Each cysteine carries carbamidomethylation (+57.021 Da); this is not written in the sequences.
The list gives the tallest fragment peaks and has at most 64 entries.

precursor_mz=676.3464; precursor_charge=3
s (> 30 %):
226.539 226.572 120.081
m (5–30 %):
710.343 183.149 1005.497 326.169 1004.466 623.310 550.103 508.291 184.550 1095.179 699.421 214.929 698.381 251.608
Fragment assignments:
y4 508.291
y5 +D 623.310
y6 +S 710.343
y8 +FF 1004.466
b7 698.381
internal-PLD 326.169
imm F 120.081
Possible identities:
1) KLDGNGIPLDFFSDVYAR - 90%
Molecular formula: C93H139N23O28
Calculated monoisotopic mass: 2026.0160 Da
Precursor error: +0.7 ppm
Explained intensity: 32%
Cleavages seen: 5 of 17
Termini: one end was not made by the enzyme

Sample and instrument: The sample: organism: Fervidobacterium sp; strain: DSM 21710; genome: CP126500. Proteolytic enzyme: trypsin. Spectra from Orbitrap Exploris 480.